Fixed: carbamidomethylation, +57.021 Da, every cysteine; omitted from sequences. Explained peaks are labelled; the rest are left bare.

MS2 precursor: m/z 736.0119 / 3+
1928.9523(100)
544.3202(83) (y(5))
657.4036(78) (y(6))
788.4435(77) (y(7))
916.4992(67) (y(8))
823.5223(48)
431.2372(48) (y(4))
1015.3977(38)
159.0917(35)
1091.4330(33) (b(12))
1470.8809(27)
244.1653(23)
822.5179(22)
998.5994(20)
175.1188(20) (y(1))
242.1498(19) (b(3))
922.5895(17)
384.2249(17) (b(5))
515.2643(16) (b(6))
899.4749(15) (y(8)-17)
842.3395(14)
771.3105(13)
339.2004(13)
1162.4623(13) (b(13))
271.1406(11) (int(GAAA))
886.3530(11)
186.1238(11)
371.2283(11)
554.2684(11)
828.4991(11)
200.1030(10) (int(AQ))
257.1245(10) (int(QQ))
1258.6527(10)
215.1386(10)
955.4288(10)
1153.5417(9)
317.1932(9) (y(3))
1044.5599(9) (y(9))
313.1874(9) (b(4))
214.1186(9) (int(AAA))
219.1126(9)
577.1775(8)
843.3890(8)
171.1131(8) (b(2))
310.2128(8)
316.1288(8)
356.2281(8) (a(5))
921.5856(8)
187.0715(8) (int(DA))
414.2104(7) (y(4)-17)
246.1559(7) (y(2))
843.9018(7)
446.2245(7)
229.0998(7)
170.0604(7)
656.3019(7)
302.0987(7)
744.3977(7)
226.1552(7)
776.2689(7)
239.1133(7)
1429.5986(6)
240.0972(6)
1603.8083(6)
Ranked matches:
  LGAAAMGSDDSDAQQMLLNAAR, very high, 99%
Elemental formula: C88H148N28O34S2
Calculated monoisotopic mass: 2205.0154 Da
Backbone bonds with an ion: 15 of 21
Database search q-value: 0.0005
Protein: Talin (NEMVEDRAFT_v1g159935, A7RL15)
Measured neutral mass: 2205.014 Da
Stretches of unproven order: L1-G2, G7-D12

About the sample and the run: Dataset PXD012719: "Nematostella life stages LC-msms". The origin of the sample is Nematostella vectensis. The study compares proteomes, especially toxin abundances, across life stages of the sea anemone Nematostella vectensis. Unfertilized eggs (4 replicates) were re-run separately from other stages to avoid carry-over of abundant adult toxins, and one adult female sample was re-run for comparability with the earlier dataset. Cleavage enzyme: trypsin. Which instrument? Q Exactive. Peaks come from MaxQuant's processed lists, in which most multiply charged fragments are given as 1+.